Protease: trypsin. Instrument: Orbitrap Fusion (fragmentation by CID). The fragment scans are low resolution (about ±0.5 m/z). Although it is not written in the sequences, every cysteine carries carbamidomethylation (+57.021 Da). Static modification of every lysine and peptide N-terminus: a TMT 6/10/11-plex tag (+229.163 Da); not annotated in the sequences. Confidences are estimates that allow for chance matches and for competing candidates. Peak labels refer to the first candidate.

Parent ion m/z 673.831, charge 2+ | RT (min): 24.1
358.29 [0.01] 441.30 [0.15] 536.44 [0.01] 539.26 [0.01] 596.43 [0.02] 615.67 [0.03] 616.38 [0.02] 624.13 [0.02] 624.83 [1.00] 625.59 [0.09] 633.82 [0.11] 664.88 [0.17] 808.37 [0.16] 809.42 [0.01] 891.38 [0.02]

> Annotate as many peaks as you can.
y2 536.44, y5 808.37, b2 539.26, b3 596.43, y6-98 891.38, b2-98 441.30, precursor-98(2+) 624.83, precursor-18(2+) 664.88, y5 M+1 809.42

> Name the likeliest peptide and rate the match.
QT[+79.9663]GNTCK (almost certain, 98%)